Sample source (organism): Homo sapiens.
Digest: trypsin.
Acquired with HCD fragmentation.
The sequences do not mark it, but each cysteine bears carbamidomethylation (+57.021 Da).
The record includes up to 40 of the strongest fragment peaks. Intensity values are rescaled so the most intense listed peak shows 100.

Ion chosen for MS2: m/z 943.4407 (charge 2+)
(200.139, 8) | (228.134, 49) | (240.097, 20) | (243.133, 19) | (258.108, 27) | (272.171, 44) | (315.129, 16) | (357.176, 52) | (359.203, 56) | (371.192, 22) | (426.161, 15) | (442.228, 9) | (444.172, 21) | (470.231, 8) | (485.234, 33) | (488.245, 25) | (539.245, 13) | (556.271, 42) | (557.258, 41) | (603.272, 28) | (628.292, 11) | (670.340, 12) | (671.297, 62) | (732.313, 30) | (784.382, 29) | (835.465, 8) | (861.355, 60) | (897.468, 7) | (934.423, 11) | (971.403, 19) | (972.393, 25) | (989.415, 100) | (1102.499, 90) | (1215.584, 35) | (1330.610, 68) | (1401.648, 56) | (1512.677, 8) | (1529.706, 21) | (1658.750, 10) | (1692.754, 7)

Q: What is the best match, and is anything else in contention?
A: (carb)-AIEQADLLQEEDESPR
Confidence: confident, 99%
Other possibilities: none

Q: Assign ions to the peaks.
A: {"272.171": "y_2", "359.203": "y_3", "488.245": "y_4", "603.272": "y_5", "732.313": "y_6", "861.355": "y_7", "989.415": "y_8", "1102.499": "y_9", "1215.584": "y_10", "1330.610": "y_11", "1401.648": "y_12", "1529.706": "y_13", "1658.750": "y_14", "228.134": "b_2", "357.176": "b_3", "485.234": "b_4", "556.271": "b_5", "671.297": "b_6", "784.382": "b_7", "897.468": "b_8", "470.231": "y_4-H2O", "971.403": "y_8-H2O", "972.393": "y_8-NH3", "1512.677": "y_13-NH3", "539.245": "b_5-NH3", "200.139": "a_2", "240.097": "internal-EQ-H2O", "243.133": "internal-IE", "258.108": "internal-EQ", "315.129": "internal-QAD", "371.192": "internal-IEQ", "442.228": "internal-IEQA", "444.172": "internal-EQAD"}

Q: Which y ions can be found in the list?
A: y2, y3, y4, y5, y6, y7, y8, y9, y10, y11, y12, y13 and y14.